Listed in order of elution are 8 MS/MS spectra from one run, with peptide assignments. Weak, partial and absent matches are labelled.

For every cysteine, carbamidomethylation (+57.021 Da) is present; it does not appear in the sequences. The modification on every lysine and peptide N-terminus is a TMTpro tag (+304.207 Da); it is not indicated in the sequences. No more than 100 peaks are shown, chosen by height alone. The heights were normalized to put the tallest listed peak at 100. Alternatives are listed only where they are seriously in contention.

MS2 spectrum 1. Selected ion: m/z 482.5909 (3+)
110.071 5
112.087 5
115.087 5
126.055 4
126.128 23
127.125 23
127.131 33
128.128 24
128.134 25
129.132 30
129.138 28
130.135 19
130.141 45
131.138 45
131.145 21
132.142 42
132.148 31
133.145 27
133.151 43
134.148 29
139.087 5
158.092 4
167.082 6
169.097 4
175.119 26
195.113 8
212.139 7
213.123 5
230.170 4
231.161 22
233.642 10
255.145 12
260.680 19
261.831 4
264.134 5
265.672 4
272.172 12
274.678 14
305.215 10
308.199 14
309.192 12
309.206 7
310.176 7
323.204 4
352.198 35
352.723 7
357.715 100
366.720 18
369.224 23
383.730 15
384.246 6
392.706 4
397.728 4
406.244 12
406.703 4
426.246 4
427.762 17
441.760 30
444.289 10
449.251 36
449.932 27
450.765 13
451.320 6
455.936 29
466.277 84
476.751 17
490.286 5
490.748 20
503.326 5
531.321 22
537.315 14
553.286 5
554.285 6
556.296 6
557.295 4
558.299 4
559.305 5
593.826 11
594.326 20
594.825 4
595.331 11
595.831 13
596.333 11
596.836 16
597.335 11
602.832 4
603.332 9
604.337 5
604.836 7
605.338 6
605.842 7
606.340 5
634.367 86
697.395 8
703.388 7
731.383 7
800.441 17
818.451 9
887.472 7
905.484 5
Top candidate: RSPS(+79.97)PAPPPR
Confidence in the match: probable, 95%
Matched intensity: 71%
Bond coverage: 9 of 9
Protein's organism: Homo sapiens
Precursor neutral mass: 1444.751 Da
Peak identities:
175.119 → y1 +R
272.172 → y2 +P
369.224 → y3 +P
466.277 → y4 +P
233.642 → y4^2+
537.315 → y5 +A
634.367 → y6 +P
231.161 → b1^2+ +R
274.678 → b2^2+ +S
323.204 → b3^2+ +P
406.703 → b4^2+ +S(+79.97)
490.748 → b6^2+ +PA
158.092 → y1-NH3
255.145 → y2-NH3
352.198 → y3-NH3
449.251 → y4-NH3
703.388 → y7-H3PO4
800.441 → y8-H3PO4
887.472 → y9-H3PO4
531.321 → b2-NH3
265.672 → b2-H2O^2+
357.715 → b4-H3PO4^2+
406.244 → b5-H3PO4^2+
441.760 → b6-H3PO4^2+
490.286 → b7-H3PO4^2+
449.932 → p-H3PO4^3+
169.097 → int(PA)
195.113 → int(PP)
112.087 → R-NH3 immonium
305.215 → intact tag
126.128 → reporter
127.125 → reporter
127.131 → reporter
128.128 → reporter
128.134 → reporter
129.132 → reporter
129.138 → reporter
130.135 → reporter
130.141 → reporter
131.138 → reporter
131.145 → reporter
132.142 → reporter
132.148 → reporter
133.145 → reporter
133.151 → reporter
134.148 → reporter

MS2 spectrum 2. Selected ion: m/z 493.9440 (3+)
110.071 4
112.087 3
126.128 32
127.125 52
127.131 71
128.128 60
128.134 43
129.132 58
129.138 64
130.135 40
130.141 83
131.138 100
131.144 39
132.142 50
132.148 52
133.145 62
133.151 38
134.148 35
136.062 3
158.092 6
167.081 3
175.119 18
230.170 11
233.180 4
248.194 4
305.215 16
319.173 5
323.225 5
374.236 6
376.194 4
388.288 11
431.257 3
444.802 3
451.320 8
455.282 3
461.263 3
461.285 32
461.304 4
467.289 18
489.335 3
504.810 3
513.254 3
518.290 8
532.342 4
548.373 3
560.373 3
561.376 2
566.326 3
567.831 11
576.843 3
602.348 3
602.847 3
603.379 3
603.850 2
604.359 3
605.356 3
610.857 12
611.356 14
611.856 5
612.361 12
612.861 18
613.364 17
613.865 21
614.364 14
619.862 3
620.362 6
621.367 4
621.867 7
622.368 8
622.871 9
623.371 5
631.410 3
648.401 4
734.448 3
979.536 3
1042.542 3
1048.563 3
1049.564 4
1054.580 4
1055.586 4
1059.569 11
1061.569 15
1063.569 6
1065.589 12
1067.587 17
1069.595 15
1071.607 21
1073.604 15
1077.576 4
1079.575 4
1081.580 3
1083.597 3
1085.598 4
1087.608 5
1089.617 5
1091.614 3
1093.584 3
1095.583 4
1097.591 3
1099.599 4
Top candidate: S(+79.97)GSIKGSR
Confidence in the match: probable, 95%
Matched intensity: 69%
Bond coverage: 3 of 7
Protein's organism: Homo sapiens
Precursor neutral mass: 1478.810 Da
Peak identities:
175.119 → y1 +R
319.173 → y3 +GS
504.810 → y7^2+
158.092 → y1-NH3
734.448 → y4-NH3
467.289 → y6-H2O^2+
431.257 → b2-H3PO4
518.290 → b3-H3PO4
532.342 → b5-H3PO4^2+
604.359 → b7-H3PO4^2+
461.285 → p-H3PO4^3+
112.087 → R-NH3 immonium
305.215 → intact tag
126.128 → reporter
127.125 → reporter
127.131 → reporter
128.128 → reporter
128.134 → reporter
129.132 → reporter
129.138 → reporter
130.135 → reporter
130.141 → reporter
131.138 → reporter
131.144 → reporter
132.142 → reporter
132.148 → reporter
133.145 → reporter
133.151 → reporter
134.148 → reporter

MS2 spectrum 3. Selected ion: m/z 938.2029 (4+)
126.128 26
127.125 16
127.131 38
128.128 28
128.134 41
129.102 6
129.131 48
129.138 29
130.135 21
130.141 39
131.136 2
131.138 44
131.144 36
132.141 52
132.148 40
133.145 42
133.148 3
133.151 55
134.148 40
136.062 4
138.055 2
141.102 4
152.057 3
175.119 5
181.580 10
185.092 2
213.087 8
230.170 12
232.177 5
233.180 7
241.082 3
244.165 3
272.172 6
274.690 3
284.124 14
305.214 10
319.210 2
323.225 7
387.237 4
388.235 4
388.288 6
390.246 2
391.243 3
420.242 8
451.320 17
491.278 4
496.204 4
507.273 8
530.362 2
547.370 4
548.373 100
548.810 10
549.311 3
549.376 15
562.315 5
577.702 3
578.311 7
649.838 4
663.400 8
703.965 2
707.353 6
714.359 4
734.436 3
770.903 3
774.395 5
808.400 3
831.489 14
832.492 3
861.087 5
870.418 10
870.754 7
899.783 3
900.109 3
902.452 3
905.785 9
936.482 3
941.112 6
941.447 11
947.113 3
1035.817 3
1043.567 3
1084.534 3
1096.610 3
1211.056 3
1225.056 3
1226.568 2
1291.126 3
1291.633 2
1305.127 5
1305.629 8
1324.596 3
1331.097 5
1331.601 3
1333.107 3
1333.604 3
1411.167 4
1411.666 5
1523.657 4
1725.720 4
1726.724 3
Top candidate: DKEDSDELEEGRGGVS(+79.97)EGEPDPADPK
Confidence in the match: probable, 90%
Matched intensity: 76%
Bond coverage: 11 of 25
Protein's organism: Homo sapiens
Precursor neutral mass: 3748.782 Da
Peak identities:
451.320 → y1 +K
548.373 → y2 +P
274.690 → y2^2+
663.400 → y3 +D
734.436 → y4 +A
831.489 → y5 +P
1043.567 → y7 +PD
1226.568 → y20^2+
420.242 → b1 +D
1096.610 → b4 +KED
548.810 → b4^2+
649.838 → b6^2+ +SD
714.359 → b7^2+ +E
770.903 → b8^2+ +L
530.362 → y2-H2O
1305.127 → b19-H3PO4^2+
1411.167 → b21-H3PO4^2+
284.124 → int(GEP)
496.204 → int(PDPAD)
305.214 → intact tag
126.128 → reporter
127.125 → reporter
127.131 → reporter
128.128 → reporter
128.134 → reporter
129.131 → reporter
129.138 → reporter
130.135 → reporter
130.141 → reporter
131.136 → reporter
131.138 → reporter
131.144 → reporter
132.141 → reporter
132.148 → reporter
133.145 → reporter
133.148 → reporter
133.151 → reporter
134.148 → reporter
549.311 → b4^2+ 13C
549.376 → y2 13C
832.492 → y5 13C
1305.629 → b19-H3PO4^2+ 13C
1411.666 → b21-H3PO4^2+ 13C

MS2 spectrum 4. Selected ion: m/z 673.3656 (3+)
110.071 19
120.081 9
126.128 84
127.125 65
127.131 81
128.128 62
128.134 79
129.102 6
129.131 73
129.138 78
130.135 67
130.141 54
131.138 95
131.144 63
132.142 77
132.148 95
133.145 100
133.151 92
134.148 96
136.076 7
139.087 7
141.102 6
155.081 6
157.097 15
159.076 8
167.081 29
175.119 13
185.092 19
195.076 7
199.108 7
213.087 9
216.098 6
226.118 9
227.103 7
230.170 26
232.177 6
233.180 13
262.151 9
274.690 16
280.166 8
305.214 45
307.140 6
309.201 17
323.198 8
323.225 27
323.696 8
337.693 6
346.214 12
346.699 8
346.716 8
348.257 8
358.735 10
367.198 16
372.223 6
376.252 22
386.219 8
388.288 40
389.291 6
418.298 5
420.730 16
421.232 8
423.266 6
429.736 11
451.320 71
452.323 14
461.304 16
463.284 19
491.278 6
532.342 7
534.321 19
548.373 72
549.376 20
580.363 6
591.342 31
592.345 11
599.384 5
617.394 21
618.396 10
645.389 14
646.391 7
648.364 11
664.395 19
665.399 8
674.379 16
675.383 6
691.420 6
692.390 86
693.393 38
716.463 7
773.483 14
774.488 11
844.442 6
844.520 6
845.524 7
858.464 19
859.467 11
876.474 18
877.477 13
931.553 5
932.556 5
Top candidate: ASAGTPSLSAGVS(+79.97)PK
Confidence in the match: secure, 99%
Matched intensity: 81%
Bond coverage: 8 of 14
Protein's organism: Homo sapiens
Precursor neutral mass: 2017.075 Da
Peak identities:
451.320 → y1 +K
548.373 → y2 +P
274.690 → y2^2+
376.252 → b1 +A
463.284 → b2 +S
534.321 → b3 +A
591.342 → b4 +G
692.390 → b5 +T
876.474 → b7 +PS
617.394 → y3-H3PO4
309.201 → y3-H3PO4^2+
716.463 → y4-H3PO4
358.735 → y4-H3PO4^2+
773.483 → y5-H3PO4
844.520 → y6-H3PO4
931.553 → y7-H3PO4
858.464 → b7-H2O
348.257 → a1
664.395 → a5
129.102 → int(GV-CO)
157.097 → int(GV)
159.076 → int(SA)
167.081 → int(PS-H2O)
185.092 → int(PS)
199.108 → int(TP)
216.098 → int(SAG)
305.214 → intact tag
126.128 → reporter
127.125 → reporter
127.131 → reporter
128.128 → reporter
128.134 → reporter
129.131 → reporter
129.138 → reporter
130.135 → reporter
130.141 → reporter
131.138 → reporter
131.144 → reporter
132.142 → reporter
132.148 → reporter
133.145 → reporter
133.151 → reporter
134.148 → reporter
452.323 → y1 13C
549.376 → y2 13C
592.345 → b4 13C
618.396 → y3-H3PO4 13C
665.399 → a5 13C
693.393 → b5 13C
774.488 → y5-H3PO4 13C
859.467 → b7-H2O 13C
877.477 → b7 13C
932.556 → y7-H3PO4 13C

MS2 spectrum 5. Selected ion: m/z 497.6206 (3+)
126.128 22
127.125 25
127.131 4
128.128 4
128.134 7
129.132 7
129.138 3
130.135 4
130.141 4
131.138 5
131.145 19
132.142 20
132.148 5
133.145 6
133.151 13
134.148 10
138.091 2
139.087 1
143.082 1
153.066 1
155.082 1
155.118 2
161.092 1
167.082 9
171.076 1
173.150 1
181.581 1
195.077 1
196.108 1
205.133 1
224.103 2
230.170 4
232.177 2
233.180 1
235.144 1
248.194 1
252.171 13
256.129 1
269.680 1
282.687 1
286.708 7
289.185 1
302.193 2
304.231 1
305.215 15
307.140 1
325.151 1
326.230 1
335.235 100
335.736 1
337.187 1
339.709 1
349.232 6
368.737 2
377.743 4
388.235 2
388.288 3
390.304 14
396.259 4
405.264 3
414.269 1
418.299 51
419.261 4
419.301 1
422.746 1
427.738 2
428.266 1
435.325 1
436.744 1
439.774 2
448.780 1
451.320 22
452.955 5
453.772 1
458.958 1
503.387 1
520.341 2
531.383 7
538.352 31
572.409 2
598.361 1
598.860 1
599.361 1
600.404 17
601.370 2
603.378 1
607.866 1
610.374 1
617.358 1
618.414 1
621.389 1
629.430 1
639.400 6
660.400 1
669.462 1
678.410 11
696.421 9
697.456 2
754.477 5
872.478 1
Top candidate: LLS(+79.97)PGTSK
Confidence in the match: secure, 99%
Matched intensity: 62%
Bond coverage: 6 of 7
Protein's organism: Homo sapiens
Precursor neutral mass: 1489.840 Da
Peak identities:
451.320 → y1 +K
538.352 → y2 +S
269.680 → y2^2+
639.400 → y3 +T
696.421 → y4 +G
418.299 → b1 +L
531.383 → b2 +L
520.341 → y2-H2O
621.389 → y3-H2O
678.410 → y4-H2O
339.709 → y4-H2O^2+
388.235 → y5-H2O^2+
600.404 → b3-H3PO4
697.456 → b4-H3PO4
754.477 → b5-H3PO4
390.304 → a1
503.387 → a2
155.082 → int(PG)
256.129 → int(PGT)
305.215 → intact tag
126.128 → reporter
127.125 → reporter
127.131 → reporter
128.128 → reporter
128.134 → reporter
129.132 → reporter
129.138 → reporter
130.135 → reporter
130.141 → reporter
131.138 → reporter
131.145 → reporter
132.142 → reporter
132.148 → reporter
133.145 → reporter
133.151 → reporter
134.148 → reporter
419.301 → b1 13C

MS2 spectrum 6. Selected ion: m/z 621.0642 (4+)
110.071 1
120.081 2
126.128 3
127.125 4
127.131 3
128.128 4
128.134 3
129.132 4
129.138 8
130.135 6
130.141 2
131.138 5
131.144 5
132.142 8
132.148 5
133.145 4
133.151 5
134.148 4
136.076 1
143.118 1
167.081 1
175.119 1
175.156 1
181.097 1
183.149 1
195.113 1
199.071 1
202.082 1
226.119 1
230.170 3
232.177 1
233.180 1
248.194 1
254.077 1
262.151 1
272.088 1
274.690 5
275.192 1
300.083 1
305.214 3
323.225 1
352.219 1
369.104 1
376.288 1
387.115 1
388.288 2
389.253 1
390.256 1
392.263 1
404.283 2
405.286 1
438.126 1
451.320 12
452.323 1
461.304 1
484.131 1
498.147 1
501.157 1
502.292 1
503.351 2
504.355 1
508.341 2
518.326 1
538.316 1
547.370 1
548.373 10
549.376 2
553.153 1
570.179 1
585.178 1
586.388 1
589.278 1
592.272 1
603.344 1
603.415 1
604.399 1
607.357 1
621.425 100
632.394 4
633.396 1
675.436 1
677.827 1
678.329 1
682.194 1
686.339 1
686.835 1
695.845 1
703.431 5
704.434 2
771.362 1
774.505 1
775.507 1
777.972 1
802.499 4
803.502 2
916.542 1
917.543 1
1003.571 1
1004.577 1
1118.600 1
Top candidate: VVEAVNSDSDS(+79.97)EFGIPK
Confidence in the match: uncertain, 55%
Runners-up: VVEAVNSDS(+79.97)DSEFGIPK (uncertain, 45%)
The doubt is over which residue is modified.
Protein's organism: Homo sapiens
Precursor neutral mass: 2480.228 Da
Peak identities, taking the likeliest candidate:
451.320 → y1 +K
548.373 → y2 +P
274.690 → y2^2+
404.283 → b1 +V
503.351 → b2 +V
632.394 → b3 +E
703.431 → b4 +A
802.499 → b5 +V
916.542 → b6 +N
1003.571 → b7 +S
1118.600 → b8 +D
376.288 → a1
604.399 → a3
675.436 → a4
774.505 → a5
202.082 → int(NS)
120.081 → F immonium
305.214 → intact tag
126.128 → reporter
127.125 → reporter
127.131 → reporter
128.128 → reporter
128.134 → reporter
129.132 → reporter
129.138 → reporter
130.135 → reporter
130.141 → reporter
131.138 → reporter
131.144 → reporter
132.142 → reporter
132.148 → reporter
133.145 → reporter
133.151 → reporter
134.148 → reporter
275.192 → y2^2+ 13C
405.286 → b1 13C
452.323 → y1 13C
504.355 → b2 13C
549.376 → y2 13C
633.396 → b3 13C
704.434 → b4 13C
775.507 → a5 13C
803.502 → b5 13C
917.543 → b6 13C
1004.577 → b7 13C

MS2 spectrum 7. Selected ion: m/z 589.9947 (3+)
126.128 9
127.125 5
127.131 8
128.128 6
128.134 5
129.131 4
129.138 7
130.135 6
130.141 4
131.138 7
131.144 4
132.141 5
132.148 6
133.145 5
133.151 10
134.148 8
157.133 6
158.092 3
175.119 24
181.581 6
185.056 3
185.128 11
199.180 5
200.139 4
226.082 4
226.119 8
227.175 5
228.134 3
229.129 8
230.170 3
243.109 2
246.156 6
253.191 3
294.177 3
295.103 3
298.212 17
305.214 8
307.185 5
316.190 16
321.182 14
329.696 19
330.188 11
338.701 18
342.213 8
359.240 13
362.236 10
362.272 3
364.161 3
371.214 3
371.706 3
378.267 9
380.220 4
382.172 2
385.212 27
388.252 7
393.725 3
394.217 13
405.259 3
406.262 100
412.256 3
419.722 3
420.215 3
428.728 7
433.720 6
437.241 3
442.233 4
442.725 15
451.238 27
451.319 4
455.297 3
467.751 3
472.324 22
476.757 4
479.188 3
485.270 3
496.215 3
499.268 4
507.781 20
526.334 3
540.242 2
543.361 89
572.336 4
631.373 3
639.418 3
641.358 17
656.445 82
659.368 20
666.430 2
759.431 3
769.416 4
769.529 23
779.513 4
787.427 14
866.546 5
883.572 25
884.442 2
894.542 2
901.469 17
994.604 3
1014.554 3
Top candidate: TPS(+79.97)SQNLLALLAR
Confidence in the match: uncertain, 60%
Runners-up: TPSS(+79.97)QNLLALLAR (outside chance, 35%)
The doubt is over which residue is modified.
Protein's organism: Homo sapiens
Precursor neutral mass: 1766.962 Da
Peak identities, taking the likeliest candidate:
175.119 → y1 +R
246.156 → y2 +A
359.240 → y3 +L
472.324 → y4 +L
543.361 → y5 +A
656.445 → y6 +L
769.529 → y7 +L
883.572 → y8 +N
406.262 → b1 +T
158.092 → y1-NH3
229.129 → y2-NH3
342.213 → y3-NH3
455.297 → y4-NH3
526.334 → y5-NH3
639.418 → y6-NH3
866.546 → y8-NH3
994.604 → y9-NH3
572.336 → b3-H3PO4
659.368 → b4-H3PO4
787.427 → b5-H3PO4
901.469 → b6-H3PO4
1014.554 → b7-H3PO4
378.267 → a1
157.133 → int(LA-CO)
185.128 → int(LA)
199.180 → int(LL-CO)
200.139 → int(NL-CO)
227.175 → int(LL)
228.134 → int(NL)
243.109 → int(QN)
298.212 → int(LLA)
412.256 → int(NLLA)
305.214 → intact tag
126.128 → reporter
127.125 → reporter
127.131 → reporter
128.128 → reporter
128.134 → reporter
129.131 → reporter
129.138 → reporter
130.135 → reporter
130.141 → reporter
131.138 → reporter
131.144 → reporter
132.141 → reporter
132.148 → reporter
133.145 → reporter
133.151 → reporter
134.148 → reporter

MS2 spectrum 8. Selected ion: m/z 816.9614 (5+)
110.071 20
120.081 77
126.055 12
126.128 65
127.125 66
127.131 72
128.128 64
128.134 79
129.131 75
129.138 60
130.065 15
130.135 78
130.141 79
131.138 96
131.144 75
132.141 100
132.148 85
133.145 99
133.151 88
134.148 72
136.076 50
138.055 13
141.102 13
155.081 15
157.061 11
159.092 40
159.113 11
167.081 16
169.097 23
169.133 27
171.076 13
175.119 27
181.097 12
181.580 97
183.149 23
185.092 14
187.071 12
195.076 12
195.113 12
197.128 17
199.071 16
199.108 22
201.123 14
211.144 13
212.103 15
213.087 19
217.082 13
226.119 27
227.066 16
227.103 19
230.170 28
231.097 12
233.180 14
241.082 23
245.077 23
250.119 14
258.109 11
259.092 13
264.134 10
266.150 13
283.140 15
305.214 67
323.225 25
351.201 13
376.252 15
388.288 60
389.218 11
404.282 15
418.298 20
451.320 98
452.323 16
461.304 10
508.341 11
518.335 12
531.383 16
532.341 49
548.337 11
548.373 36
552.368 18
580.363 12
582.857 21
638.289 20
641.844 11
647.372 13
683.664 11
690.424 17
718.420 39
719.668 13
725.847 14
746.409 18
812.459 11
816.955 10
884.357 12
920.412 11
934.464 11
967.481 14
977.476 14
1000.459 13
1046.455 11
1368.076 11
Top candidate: LNWLS(+79.97)VDFNNWKDWEDDSDEDMSNFDR
Confidence in the match: uncertain, 45%
Runners-up: LNWLSVDFNNWKDWEDDS(+79.97)DEDMSNFDR (outside chance, 15%); anything else (uncertain, 40%)
The doubt is over which residue is modified.
Precursor neutral mass: 4079.771 Da
Peak identities, taking the likeliest candidate:
175.119 → y1 +R
638.289 → y5
884.357 → y7 +DM
418.298 → b1 +L
532.341 → b2 +N
718.420 → b3 +W
690.424 → a3
120.081 → F immonium
159.092 → W immonium
305.214 → intact tag
126.128 → reporter
127.125 → reporter
127.131 → reporter
128.128 → reporter
128.134 → reporter
129.131 → reporter
129.138 → reporter
130.135 → reporter
130.141 → reporter
131.138 → reporter
131.144 → reporter
132.141 → reporter
132.148 → reporter
133.145 → reporter
133.151 → reporter
134.148 → reporter

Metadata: Biological source: Homo sapiens. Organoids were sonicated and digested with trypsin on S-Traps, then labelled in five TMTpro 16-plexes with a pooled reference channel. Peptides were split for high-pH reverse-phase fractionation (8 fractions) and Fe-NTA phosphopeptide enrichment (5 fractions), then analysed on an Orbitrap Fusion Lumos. Sample conditions: material: cortical organoids. Proteins were proteolysed with trypsin. Note that the data were acquired on Orbitrap Fusion Lumos with HCD fragmentation.